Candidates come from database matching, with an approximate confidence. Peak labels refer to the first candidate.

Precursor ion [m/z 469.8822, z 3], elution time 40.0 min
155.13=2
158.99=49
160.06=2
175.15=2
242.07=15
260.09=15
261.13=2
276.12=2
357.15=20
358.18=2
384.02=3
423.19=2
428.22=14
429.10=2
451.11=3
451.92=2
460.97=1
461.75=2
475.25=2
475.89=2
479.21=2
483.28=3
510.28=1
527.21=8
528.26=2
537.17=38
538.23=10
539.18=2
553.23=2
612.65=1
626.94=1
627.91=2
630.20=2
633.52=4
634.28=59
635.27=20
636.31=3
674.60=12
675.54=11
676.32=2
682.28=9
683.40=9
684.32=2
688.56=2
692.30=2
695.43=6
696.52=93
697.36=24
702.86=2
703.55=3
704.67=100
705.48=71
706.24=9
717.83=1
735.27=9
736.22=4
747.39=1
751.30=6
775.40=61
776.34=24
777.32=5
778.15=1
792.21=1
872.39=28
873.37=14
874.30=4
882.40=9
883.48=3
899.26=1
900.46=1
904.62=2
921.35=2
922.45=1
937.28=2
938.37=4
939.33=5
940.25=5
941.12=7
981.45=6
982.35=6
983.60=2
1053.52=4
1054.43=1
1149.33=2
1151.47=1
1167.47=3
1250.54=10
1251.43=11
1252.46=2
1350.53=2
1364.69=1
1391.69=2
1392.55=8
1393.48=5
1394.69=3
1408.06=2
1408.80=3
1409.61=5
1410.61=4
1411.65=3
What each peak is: nothing assigned
Sequence: no reliable match

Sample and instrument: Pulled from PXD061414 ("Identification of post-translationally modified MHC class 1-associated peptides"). Material from Homo sapiens was analysed. W6/32 pan-class I immunoprecipitation, acetic acid elution, C18 STAGE-tip or PHEA HILIC cleanup, Fischer esterification, Fe-NTA IMAC phosphopeptide enrichment with ascorbic acid elution; nanoLC on Orbitrap Fusion with CAD/HCD/ETD data-dependent fragmentation. Sample conditions: strain: K-562; health: chronic myeloid leukemia; extract: MHC class I peptides, Fe-NTA IMAC phosphopeptide enrichment. The protein sample was treated with trypsin for digestion. The peptides were measured on Orbitrap Fusion. Fragments were measured at unit resolution, so match them within 0.5 m/z.